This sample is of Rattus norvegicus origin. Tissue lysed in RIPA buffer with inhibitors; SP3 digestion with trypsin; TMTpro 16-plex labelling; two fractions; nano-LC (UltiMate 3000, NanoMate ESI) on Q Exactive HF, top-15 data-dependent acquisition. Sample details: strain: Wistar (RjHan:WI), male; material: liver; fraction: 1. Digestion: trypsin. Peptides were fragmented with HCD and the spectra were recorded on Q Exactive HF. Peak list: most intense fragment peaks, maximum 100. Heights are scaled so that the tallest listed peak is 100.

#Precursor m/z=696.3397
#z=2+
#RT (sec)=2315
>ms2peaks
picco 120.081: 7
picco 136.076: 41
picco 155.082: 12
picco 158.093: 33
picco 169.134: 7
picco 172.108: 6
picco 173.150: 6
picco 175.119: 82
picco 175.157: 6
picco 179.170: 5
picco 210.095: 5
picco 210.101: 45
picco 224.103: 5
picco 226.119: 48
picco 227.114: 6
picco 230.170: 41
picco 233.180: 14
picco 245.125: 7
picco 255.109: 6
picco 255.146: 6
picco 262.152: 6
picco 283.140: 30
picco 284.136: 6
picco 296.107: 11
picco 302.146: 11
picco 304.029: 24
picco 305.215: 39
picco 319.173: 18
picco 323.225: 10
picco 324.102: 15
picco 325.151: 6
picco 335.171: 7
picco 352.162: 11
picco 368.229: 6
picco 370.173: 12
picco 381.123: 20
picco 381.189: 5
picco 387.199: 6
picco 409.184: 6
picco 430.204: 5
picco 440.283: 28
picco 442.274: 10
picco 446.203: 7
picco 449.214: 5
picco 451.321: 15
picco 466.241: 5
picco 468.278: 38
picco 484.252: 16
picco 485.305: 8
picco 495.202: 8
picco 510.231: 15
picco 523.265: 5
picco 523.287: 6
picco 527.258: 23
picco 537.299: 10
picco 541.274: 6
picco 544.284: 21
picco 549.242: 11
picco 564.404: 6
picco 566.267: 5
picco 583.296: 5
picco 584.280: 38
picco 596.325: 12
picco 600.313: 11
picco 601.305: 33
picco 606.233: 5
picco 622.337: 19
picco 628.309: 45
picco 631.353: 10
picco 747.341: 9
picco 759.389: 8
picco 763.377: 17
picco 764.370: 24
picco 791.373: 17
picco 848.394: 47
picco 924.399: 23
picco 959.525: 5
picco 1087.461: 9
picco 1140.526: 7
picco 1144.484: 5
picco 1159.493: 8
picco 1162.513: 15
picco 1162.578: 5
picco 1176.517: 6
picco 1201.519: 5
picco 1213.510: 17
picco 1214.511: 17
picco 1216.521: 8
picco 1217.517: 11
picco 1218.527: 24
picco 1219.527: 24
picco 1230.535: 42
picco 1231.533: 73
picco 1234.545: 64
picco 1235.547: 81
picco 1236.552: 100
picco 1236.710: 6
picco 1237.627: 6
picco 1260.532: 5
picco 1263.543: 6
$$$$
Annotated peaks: 136.076 is imm(Y), 158.093 is y1-NH3, 175.119 is y1, 245.125 is y2-NH3, 262.152 is y2, 283.140 is internal GPQ, 302.146 is y3-NH3, 305.215 is whole tag, 319.173 is y3, 370.173 is internal PQGS, 381.123 is internal C[Carbamidomethyl]YG, 430.204 is y4-NH3, 440.283 is a1, 446.203 is internal YGPQ, 468.278 is b1, 527.258 is y5-NH3, 544.284 is y5, 583.296 is y6-H2O, 584.280 is y6-NH3, 600.313 is a2, 601.305 is y6, 628.309 is b2, 747.341 is y7-NH3, 763.377 is a3, 764.370 is y7, 791.373 is b3, 848.394 is b4, 924.399 is y8
Sequence: [TMTpro]-YC[Carbamidomethyl]YGPQGSR
P(correct): 99%
Modifications: a TMTpro tag on the N-terminus and carbamidomethylation on C2
Bond coverage: 7 of 8
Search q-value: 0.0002
Precursor neutral mass: 1390.665 Da
Order taken from the database: P5-Q6